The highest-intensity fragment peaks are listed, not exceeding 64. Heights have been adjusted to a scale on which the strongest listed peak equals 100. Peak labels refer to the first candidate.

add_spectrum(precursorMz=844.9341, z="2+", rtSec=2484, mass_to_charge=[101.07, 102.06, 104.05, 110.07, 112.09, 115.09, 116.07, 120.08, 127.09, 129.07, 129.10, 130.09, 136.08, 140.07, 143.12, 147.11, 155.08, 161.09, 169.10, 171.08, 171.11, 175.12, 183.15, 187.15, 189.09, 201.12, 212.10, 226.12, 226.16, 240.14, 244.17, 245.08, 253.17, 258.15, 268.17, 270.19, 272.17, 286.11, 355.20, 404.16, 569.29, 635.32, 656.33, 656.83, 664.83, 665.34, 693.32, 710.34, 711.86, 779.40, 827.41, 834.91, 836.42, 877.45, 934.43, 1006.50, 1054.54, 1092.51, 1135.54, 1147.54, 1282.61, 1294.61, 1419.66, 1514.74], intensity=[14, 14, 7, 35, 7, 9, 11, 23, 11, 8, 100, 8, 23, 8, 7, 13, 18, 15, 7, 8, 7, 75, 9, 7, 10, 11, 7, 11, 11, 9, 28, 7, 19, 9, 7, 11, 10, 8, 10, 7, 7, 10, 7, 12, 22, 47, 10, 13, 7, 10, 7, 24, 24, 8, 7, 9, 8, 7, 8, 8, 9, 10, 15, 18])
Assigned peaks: 175.12 y1+, 110.07 imm H, 836.42 precursor-NH3++, 120.08 imm F, 253.17 b2-NH3+, 1514.74 b12+, 1419.66 y11+, 102.06 imm E, 710.34 y11++, 270.19 b2+, 635.32 y5+, 1006.50 y8+, 1282.61 y10+, 877.45 y7+, 1135.54 y9+, 1054.54 b8+, 569.29 b9-H2O++, 104.05 imm M, 112.09 imm R-NH3, 404.16 y3-NH3+
Putative peptide: LRHFEELETIMDR - 0.99
Modifications: none; Molecular formula: C73H117N21O23S; Intensity explained: 35%; Precursor neutral mass: 1687.854 Da

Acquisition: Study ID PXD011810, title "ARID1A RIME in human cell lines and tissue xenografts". The sample was prepared from Homo sapiens. The sample was digested using trypsin. Acquired with HCD fragmentation.